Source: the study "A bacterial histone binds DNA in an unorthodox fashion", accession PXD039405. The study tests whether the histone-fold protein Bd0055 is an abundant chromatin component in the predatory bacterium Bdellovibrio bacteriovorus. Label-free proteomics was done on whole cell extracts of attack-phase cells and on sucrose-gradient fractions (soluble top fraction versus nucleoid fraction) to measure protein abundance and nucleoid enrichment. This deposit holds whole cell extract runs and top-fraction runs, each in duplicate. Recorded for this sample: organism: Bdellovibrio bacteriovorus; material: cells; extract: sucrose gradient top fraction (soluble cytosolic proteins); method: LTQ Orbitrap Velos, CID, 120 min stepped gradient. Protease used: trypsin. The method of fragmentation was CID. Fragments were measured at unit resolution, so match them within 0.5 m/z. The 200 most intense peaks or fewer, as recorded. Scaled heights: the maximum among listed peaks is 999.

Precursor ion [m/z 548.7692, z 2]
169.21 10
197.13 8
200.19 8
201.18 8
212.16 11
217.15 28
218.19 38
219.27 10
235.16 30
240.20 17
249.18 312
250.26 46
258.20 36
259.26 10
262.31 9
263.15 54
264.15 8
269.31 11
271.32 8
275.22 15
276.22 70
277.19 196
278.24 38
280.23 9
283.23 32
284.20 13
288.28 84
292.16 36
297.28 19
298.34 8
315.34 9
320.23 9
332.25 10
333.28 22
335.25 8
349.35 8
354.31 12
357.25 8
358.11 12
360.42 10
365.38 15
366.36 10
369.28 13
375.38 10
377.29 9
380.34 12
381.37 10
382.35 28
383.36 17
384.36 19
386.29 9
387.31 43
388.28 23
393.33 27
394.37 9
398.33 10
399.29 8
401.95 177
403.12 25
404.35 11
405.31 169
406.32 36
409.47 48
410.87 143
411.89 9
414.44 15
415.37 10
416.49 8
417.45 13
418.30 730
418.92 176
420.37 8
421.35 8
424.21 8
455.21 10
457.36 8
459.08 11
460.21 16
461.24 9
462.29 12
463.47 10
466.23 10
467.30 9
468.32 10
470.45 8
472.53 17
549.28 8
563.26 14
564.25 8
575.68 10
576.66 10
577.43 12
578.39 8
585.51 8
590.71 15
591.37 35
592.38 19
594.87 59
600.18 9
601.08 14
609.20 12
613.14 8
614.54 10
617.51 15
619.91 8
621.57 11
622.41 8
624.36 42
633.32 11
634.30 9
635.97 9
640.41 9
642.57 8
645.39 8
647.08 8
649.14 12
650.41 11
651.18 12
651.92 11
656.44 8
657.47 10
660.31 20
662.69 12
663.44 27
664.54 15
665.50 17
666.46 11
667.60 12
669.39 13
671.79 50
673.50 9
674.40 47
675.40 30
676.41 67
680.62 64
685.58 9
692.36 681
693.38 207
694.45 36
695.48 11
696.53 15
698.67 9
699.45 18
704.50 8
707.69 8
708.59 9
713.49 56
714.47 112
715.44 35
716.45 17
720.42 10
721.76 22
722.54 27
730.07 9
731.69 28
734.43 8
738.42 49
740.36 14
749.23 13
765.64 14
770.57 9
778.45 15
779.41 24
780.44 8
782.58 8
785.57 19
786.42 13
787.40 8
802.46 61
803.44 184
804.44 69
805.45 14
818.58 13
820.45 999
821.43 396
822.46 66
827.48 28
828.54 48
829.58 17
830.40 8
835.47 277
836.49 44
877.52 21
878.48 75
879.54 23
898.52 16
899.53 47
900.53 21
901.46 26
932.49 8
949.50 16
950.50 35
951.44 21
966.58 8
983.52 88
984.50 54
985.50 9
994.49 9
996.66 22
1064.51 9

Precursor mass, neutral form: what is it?
1095.524 Da, from (m/z − 1.00728) × 2.

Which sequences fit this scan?
LYQWTEEK
Conf.: 99%

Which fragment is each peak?
a2 249.18, y2-H2O 258.20, y2 276.22, b2 277.19, y6-H2O²⁺ 401.95, b3 or y3 405.31, y6²⁺ 410.87, b4 591.37, y5 692.36, y5 13C 693.38, y6-H2O 802.46, b6-H2O or y6-NH3 803.44, y6 820.45, b7 950.50, b7 13C 951.44, y7 983.52, y7 13C 984.50

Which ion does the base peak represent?
Identity of m/z 820.45: y6 - the last 6 residues (QWTEEK), charge 1+.

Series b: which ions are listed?
b2, b4 and b7.

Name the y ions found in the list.
y2, y5, y6 and y7.

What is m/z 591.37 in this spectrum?
Ion b4 is the peak at m/z 591.37: the first 4 residues (LYQW), charge 1+.